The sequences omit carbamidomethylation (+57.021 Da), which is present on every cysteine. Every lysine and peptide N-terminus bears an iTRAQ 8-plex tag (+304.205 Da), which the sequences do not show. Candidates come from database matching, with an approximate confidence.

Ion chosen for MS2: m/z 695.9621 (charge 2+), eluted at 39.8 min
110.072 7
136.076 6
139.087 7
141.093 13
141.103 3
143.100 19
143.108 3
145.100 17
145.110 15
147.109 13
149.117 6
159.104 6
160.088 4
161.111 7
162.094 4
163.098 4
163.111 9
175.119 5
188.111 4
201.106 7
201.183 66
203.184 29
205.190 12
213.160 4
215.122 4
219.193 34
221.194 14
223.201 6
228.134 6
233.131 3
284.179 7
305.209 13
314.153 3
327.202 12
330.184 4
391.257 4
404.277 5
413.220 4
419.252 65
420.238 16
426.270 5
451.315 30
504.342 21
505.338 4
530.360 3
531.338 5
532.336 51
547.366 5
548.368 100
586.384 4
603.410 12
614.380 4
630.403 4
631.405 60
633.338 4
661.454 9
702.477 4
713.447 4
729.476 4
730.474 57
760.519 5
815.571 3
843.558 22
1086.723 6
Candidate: NLVVIPK
Certainty: very high
Source protein: Aldo-keto reductase family 1 member B1 (AKR1B1, P15121)
Taxon: Homo sapiens
Order not fixed by the main ion series: none
Fragment assignments:
| m/z | ion |
|---|---|
| 451.32 | y1 +K |
| 548.37 | y2 +P |
| 661.45 | y3 +I |
| 760.52 | y4 +V |
| 419.25 | b1 +N |
| 532.34 | b2 +L |
| 631.41 | b3 +V |
| 730.47 | b4 +V |
| 843.56 | b5 +I |
| 530.36 | y2-H2O |
| 531.34 | y2-NH3 |
| 614.38 | b3-NH3 |
| 713.45 | b4-NH3 |
| 391.26 | a1 |
| 504.34 | a2 |
| 603.41 | a3 |
| 702.48 | a4 |
| 213.16 | internal LV |
| 305.21 | whole tag |

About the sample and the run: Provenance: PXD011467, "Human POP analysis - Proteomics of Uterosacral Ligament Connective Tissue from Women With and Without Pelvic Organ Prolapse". The sample was obtained from Homo sapiens. Sample details: material: uterosacral ligament connective tissue. The proteins had been digested by trypsin. Acquisition was done on Q Exactive.